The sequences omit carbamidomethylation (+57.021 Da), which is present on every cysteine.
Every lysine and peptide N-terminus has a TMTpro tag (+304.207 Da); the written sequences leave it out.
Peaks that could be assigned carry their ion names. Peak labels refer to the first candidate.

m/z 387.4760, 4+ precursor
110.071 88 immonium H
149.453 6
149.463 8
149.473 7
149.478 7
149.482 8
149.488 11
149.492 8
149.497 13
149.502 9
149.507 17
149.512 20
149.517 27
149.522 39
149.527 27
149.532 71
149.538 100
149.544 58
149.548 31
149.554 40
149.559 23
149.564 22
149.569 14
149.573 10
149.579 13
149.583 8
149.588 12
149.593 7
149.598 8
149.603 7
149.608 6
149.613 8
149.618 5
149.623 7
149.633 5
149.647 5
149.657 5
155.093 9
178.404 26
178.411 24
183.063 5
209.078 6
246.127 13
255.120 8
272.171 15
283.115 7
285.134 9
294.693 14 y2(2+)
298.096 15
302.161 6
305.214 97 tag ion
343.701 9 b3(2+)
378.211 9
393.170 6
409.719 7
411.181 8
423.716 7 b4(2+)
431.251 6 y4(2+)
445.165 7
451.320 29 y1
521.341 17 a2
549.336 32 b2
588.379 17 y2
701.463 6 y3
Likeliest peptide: PFHCIHK
How sure: likely
Other candidates: none close

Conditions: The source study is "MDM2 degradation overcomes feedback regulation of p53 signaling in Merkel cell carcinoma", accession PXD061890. The analysed material came from Homo sapiens. The proteins were cleaved with trypsin. Tandem mass spectra were obtained on Orbitrap Fusion Lumos by means of HCD fragmentation.